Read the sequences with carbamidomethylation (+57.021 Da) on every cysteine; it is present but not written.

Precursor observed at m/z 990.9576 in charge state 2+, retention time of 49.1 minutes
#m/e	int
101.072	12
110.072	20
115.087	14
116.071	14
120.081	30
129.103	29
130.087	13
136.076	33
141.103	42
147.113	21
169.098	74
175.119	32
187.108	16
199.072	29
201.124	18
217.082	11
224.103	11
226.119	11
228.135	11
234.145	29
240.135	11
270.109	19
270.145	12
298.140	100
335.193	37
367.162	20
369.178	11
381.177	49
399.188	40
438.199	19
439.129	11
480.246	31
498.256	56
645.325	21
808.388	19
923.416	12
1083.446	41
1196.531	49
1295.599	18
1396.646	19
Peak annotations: 147.113 = y1, 234.145 = y2, 335.193 = y3, 498.256 = y4, 645.325 = y5, 808.388 = y6, 923.416 = y7, 1083.446 = y8, 1196.531 = y9, 1295.599 = y10, 1396.646 = y11, 217.082 = b2, 129.103 = y1-H2O, 130.087 = y1-NH3, 480.246 = y4-H2O, 199.072 = b2-H2O, 270.109 = b3-H2O, 367.162 = b4-H2O, 438.199 = b5-H2O, 141.103 = internal AP-CO, 169.098 = internal AP, 201.124 = internal TV, 240.135 = internal APA, 298.140 = internal PAE, 369.178 = internal APAE, 399.188 = internal PAET, 439.129 = internal CDY, 120.081 = Imm-F, 136.076 = Imm-Y
Leading candidate: Q[Deamidated]SAPAETVICDYFYTSK
Assignment confidence: 99%
Precursor mass error: +9.3 ppm
Intensity explained: 81%
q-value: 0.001
Source protein: Protein ZPS1 (ZPS1, Q12512)
Protein's organism: Saccharomyces cerevisiae
Neutral mass: 1979.901 Da

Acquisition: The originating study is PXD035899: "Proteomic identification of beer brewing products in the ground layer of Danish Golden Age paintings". Recorded for this sample: material: painting ground layer (canvas). Proteolytic enzyme: trypsin. The instrument was Q Exactive HF, and the fragmentation method was HCD.